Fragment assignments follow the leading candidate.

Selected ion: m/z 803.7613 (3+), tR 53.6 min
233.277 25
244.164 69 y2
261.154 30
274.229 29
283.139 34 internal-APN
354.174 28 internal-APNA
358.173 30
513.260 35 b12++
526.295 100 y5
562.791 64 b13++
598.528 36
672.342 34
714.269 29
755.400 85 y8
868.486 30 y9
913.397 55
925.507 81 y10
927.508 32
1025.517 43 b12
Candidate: GLVGHGFGASAAVFAAAGLASAPNAPK (0.90)
Mods: none
Formula: C109H169N31O31
Matched intensity: 65%
Bonds covered: 7 of 26
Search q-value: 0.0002
Source protein: Alpha/beta hydrolase family protein (MSMEI_1530, I7FGM4)
Precursor neutral mass: 2408.262 Da

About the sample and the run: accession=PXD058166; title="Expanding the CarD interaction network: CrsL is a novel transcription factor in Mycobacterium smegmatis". This one is from Mycolicibacterium smegmatis. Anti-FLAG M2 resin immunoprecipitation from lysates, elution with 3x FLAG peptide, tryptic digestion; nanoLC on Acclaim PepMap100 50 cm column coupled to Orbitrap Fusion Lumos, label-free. For digestion, trypsin was used. Instrument used: Orbitrap Fusion Lumos. Fragmentation used: HCD.